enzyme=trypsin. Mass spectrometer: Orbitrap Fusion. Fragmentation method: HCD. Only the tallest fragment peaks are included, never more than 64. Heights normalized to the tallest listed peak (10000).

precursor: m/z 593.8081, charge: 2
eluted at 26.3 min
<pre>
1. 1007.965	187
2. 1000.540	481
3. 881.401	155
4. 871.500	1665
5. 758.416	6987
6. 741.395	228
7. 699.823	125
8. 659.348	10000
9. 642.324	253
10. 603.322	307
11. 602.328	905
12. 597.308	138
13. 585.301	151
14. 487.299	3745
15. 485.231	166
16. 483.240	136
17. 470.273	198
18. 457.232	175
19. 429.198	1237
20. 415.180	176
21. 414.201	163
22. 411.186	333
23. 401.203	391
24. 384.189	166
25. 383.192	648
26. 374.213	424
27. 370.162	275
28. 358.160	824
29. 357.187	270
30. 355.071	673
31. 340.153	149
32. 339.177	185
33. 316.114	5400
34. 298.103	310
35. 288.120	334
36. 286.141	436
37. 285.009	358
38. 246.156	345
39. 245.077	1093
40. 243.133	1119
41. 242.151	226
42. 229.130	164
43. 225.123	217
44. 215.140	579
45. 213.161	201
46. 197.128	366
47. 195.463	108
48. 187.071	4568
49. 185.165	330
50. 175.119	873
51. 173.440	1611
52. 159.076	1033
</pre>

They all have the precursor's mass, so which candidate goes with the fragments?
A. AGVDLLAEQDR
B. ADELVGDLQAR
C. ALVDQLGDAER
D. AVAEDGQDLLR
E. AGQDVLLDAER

The answer is B. Matching the b and y ions to the spectrum gives 1 for A, 12 for B, 1 for C, 2 for D and 1 for E.

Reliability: very high, 99%
Ion assignments: 659.348 is y6, 758.416 is y7, 316.114 is b3, 187.071 is b2, 487.299 is y4, 871.500 is y8, 429.198 is b4, 243.133 is internal EL, 245.077 is internal DE, 159.076 is a2, 602.328 is y5, 175.119 is y1, 358.160 is internal DEL, 215.140 is internal EL-CO, 1000.540 is y9, 286.141 is internal GDL, 374.213 is y3, 401.203 is a4, 246.156 is y2, 288.120 is a3, 411.186 is b4-H2O, 185.165 is internal LV-CO, 298.103 is b3-H2O, 357.187 is y3-NH3, 642.324 is y6-NH3, 741.395 is y7-NH3, 242.151 is internal LQ, 225.123 is internal EL-H2O, 213.161 is internal LV, 470.273 is y4-NH3, 457.232 is internal DELV, 229.130 is y2-NH3, 414.201 is internal GDLQ, 340.153 is internal DEL-H2O